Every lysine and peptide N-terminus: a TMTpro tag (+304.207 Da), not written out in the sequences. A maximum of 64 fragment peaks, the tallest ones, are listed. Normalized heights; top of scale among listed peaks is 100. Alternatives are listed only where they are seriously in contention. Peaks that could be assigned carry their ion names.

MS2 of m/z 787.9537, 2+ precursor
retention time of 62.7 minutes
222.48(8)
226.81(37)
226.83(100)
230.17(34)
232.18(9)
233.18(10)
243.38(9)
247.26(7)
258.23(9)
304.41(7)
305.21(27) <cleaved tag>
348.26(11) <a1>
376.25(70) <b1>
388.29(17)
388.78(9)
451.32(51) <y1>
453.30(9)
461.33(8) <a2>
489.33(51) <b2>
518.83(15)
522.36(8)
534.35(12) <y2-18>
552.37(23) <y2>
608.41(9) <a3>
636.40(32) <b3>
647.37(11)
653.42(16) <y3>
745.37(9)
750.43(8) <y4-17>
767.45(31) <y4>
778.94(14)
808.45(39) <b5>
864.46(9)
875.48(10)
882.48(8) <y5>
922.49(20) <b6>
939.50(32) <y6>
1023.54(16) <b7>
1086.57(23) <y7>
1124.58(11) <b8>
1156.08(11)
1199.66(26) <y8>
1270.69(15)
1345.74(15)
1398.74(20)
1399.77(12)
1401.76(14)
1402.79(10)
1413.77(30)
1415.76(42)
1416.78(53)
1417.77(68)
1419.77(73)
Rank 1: ALFGDNTTK - 0.99
PTMs: only the fixed ones
Theoretical neutral mass: 1573.8961 Da
Share of listed intensity explained: 43%
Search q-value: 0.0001
Precursor neutral mass: 1573.893 Da
Stretches of unproven order: none

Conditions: The protein sample was treated with trypsin for digestion. Analysis was carried out on Orbitrap Fusion Lumos.